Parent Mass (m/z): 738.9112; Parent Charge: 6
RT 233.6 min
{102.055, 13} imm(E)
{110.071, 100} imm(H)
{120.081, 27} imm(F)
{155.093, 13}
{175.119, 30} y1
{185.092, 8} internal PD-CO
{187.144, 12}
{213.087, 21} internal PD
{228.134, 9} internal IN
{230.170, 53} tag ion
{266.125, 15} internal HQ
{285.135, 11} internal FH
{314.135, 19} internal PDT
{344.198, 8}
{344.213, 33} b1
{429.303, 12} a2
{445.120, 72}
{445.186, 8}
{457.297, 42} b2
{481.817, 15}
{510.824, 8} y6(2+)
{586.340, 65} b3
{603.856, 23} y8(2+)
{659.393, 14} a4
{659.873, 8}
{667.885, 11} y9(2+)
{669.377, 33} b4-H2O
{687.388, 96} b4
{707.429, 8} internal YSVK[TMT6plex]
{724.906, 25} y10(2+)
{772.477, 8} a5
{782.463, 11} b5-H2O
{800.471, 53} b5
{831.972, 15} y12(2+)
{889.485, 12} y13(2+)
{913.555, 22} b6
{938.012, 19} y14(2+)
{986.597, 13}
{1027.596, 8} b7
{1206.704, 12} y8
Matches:
  [TMT6plex]-NIETIINTFHQYSVK[TMT6plex]LGHPDTLNQGEFK[TMT6plex]ELVR (confidence 0.90)
Mods: a TMT 6/10/11-plex tag on the N-terminus, a TMT 6/10/11-plex tag on K15 and a TMT 6/10/11-plex tag on K28; Theoretical neutral mass: 4427.4210 Da; Share of listed intensity explained: 85%; Bonds covered: 15 of 31; From protein: Protein S100-A9 (S100A9, P06702); Organism: Homo sapiens

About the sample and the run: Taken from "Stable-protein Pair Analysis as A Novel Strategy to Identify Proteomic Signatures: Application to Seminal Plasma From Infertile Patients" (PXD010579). The sample originates from Homo sapiens. The sample: material: seminal plasma. For digestion, trypsin was used. Acquisition: HCD on LTQ Orbitrap Velos.